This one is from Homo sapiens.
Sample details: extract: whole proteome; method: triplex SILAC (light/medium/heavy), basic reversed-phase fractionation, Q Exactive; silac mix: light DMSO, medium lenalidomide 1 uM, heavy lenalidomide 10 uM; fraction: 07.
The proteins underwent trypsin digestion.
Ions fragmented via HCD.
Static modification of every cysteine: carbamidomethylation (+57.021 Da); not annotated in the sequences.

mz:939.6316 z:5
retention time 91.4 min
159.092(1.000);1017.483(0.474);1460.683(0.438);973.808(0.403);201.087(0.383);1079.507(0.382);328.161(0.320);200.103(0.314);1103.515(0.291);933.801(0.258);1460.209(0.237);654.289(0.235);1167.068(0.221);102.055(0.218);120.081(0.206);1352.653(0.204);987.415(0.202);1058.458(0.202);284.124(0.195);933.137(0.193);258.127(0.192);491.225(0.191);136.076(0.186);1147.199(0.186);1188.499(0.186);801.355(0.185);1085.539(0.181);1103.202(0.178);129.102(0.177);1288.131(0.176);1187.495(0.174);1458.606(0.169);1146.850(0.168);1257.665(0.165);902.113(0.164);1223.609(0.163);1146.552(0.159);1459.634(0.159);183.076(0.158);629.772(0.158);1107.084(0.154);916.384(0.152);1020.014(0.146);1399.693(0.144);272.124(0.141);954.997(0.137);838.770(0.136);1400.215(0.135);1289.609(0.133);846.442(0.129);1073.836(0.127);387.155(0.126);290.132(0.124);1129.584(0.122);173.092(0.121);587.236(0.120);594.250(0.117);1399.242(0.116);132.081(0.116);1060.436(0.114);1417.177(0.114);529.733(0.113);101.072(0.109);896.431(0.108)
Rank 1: AQQYYFDAAEAEAWMSEQELYMMSEEKAKDEQSAVSMLKK
Confidence: 90%
Modifications: none
Elemental formula: C204H309N49O70S4
Error: +4.4 ppm
Share of listed intensity explained: 60%
Protein match: Spectrin beta chain, non-erythrocytic 1 (SPTBN1, Q01082)
Organism: Homo sapiens
Order taken from the database: A1-Q2, A11-E12, S16-Q18, M23-E25, E26-K40
Ion assignments: 101.07 is Imm-Q, 102.06 is Imm-E, 120.08 is Imm-F, 129.10 is y1-H2O, 136.08 is Imm-Y, 159.09 is Imm-W, 173.09 is internal AE-CO, 183.08 is b2-NH3, 200.10 is b2, 201.09 is internal AE, 272.12 is internal AAE, 328.16 is b3, 491.23 is b4, 654.29 is b5, 801.36 is b6, 846.44 is y15(2+), 916.38 is b7, 973.81 is y25(3+), 987.42 is b8, 1017.48 is y26(3+), 1020.01 is y18(2+), 1058.46 is b9, 1079.51 is y27(3+), 1085.54 is y19(2+), 1103.20 is y28(3+), 1167.07 is y20(2+), 1187.50 is b10, 1188.50 is b10 M+1, 1223.61 is y21(2+), 1288.13 is y22(2+), 1458.61 is b13, 1460.21 is y25(2+)